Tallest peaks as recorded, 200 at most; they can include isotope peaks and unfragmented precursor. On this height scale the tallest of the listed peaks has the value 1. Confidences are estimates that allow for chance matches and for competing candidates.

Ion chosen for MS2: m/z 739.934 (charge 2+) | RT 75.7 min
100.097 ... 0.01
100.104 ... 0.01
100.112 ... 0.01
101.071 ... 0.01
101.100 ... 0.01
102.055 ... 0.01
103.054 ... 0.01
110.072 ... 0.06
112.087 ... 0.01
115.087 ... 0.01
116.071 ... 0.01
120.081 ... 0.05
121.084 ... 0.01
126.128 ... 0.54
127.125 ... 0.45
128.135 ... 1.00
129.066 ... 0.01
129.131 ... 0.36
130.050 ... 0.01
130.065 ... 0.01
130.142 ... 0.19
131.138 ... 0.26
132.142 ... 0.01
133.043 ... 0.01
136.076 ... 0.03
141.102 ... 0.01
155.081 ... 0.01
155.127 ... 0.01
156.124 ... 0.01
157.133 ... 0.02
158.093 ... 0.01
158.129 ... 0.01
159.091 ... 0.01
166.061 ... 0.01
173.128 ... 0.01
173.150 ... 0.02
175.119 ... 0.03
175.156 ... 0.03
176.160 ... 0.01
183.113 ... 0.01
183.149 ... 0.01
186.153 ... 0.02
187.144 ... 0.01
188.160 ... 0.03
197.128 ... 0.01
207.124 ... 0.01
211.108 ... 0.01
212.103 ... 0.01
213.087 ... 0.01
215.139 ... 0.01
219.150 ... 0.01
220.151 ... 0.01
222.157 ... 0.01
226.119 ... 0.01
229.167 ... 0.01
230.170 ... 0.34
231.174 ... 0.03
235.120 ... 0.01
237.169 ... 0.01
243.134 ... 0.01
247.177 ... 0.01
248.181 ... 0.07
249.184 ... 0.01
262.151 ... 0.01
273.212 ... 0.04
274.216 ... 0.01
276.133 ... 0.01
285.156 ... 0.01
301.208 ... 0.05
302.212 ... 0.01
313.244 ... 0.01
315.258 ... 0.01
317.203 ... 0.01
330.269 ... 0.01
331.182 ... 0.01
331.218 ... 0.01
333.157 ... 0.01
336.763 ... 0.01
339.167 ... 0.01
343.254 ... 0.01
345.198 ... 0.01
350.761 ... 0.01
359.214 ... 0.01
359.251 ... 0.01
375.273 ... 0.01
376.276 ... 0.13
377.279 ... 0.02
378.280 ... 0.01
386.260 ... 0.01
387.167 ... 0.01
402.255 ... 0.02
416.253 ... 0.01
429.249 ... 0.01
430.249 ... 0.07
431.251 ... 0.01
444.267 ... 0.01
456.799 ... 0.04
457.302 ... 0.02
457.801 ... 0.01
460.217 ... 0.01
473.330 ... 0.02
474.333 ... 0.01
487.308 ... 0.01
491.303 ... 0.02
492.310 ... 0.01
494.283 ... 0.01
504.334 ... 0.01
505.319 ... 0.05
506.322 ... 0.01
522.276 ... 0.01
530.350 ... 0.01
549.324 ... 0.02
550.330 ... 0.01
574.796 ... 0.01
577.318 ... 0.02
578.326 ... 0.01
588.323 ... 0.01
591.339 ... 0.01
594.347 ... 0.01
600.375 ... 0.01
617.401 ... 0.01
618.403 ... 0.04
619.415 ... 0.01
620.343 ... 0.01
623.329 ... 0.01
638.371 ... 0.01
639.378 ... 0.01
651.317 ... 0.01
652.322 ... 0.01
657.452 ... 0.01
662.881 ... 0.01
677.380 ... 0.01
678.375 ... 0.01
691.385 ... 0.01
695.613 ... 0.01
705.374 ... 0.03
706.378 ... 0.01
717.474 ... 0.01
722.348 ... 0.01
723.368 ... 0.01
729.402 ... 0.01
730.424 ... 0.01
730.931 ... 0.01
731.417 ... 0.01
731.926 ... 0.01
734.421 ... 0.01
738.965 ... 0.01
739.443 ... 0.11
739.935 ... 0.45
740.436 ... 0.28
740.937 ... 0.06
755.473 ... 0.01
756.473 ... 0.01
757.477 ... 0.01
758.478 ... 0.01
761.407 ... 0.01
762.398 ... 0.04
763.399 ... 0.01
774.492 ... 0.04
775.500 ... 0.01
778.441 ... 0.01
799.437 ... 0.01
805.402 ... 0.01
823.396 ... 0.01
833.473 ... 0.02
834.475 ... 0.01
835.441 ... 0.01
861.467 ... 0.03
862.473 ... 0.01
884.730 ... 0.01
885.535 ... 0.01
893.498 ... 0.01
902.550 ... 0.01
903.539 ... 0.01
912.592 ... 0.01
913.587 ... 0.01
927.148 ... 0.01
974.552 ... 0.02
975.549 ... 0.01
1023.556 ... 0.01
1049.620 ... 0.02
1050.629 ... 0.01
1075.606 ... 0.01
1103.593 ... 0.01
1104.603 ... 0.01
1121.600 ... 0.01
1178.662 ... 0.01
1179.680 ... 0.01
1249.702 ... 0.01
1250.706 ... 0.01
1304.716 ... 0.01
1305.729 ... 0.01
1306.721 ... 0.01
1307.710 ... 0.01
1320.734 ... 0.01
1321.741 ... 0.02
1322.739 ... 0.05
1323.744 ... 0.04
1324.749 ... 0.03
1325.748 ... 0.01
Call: [TMT6plex]-AEFQGVLEK[TMT6plex] - 0.99
PTMs: a TMT 6/10/11-plex tag on the N-terminus and a TMT 6/10/11-plex tag on K9 | Monoisotopic mass: 1477.8546 Da | Intensity explained: 79% | Bond coverage: 8 of 8 | Precursor neutral mass: 1477.853 Da | Order not fixed by the main ion series: none
Peak identities: 128.135 reporter ion | 126.128 reporter ion | 739.935 precursor++ | 127.125 reporter ion | 129.131 reporter ion | 230.170 intact tag | 740.436 precursor++ isotope | 131.138 reporter ion | 130.142 reporter ion | 376.276 y1+ | 430.249 b2+ | 740.937 precursor++ 2nd isotope | 120.081 Imm-F | 301.208 b1+ | 505.319 y2+ | 618.403 y3+ | 762.398 b5+ | 774.492 y5+ | 273.212 a1+ | 861.467 b6+ | 705.374 b4+ | 231.174 intact tag isotope | 577.318 b3+ | 402.255 a2+ | 377.279 y1+ isotope | 549.324 a3+ | 1049.620 y7+ | 833.473 a6+ | 974.552 b7+ | 1103.593 b8+ | 731.417 precursor-NH3++ | 132.142 reporter ion isotope | 862.473 b6+ isotope | 102.055 Imm-E | 101.071 Imm-Q | 763.399 b5+ isotope | 487.308 y2-H2O+ | 677.380 a4+ | 1178.662 y8+ | 775.500 y5+ isotope | 730.931 precursor-H2O++ | 717.474 y4+ | 902.550 y6+ | 506.322 y2+ isotope | 431.251 b2+ isotope | 1104.603 b8+ isotope | 706.378 b4+ isotope | 834.475 a6+ isotope | 975.549 b7+ isotope | 578.326 b3+ isotope | 1050.629 y7+ isotope | 550.330 a3+ isotope | 378.280 y1+ 2nd isotope | 121.084 Imm-F isotope | 302.212 b1+ isotope | 285.156 internal-QGV | 333.157 internal-FQG | 274.216 a1+ isotope | 359.251 y1-NH3+

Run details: Sample origin: Bos taurus. Sample details: material: serum. Digestion of the proteins employed trypsin. Acquisition was done on Q Exactive.